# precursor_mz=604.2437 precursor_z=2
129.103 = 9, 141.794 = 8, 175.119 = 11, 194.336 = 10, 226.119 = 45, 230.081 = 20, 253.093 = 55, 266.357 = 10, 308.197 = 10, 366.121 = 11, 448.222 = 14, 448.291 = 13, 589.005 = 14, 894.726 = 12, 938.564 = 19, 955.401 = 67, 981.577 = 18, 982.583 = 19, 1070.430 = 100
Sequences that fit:
* HDMFNDSGER, 90%
Chemical formula: C48H70N16O19S
Precursor neutral mass: 1206.473 Da
Residues the ladder does not order: M3-D6, S7-E9
Peak labels: y1 at 175.119; b2 at 253.093; b3-H2O at 366.121; y4 at 448.222; y8 at 955.401; y9 at 1070.430

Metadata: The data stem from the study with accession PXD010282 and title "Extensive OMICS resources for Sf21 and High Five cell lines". The study covers Spodoptera frugiperda and Trichoplusia ni. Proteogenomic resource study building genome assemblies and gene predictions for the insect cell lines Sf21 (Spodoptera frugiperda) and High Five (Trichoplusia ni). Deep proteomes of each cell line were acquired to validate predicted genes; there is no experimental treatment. Protein cleavage by trypsin. These are deconvoluted peaks, so an ion of higher charge, the precursor included, can appear at its 1+ m/z.